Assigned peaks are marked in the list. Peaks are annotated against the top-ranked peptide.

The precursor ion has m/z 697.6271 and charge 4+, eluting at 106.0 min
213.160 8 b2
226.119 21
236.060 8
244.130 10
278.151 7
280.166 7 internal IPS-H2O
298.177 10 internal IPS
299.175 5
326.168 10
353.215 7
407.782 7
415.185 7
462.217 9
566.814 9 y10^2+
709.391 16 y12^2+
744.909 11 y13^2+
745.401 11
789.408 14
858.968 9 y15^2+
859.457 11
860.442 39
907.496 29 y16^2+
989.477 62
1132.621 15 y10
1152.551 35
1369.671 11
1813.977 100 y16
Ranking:
1. VIPSIAYTEPEVAWVGLTEKEAKEK (confidence 0.90)
PTMs: none; Error: +1.8 ppm; Share of listed intensity explained: 44%; Observed mass: 2786.479 Da

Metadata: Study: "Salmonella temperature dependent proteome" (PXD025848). The sample material stems from Salmonella enterica subsp. enterica serovar Typhimurium str. 14028S. Conditions of this sample: strain: 14028s (NCTC 12023); genotype: wild type; material: whole cell lysate; treatment: growth temperature 20 °C; medium: LB medium. Proteins were subjected to digestion with trypsin. Spectrometer: Q Exactive.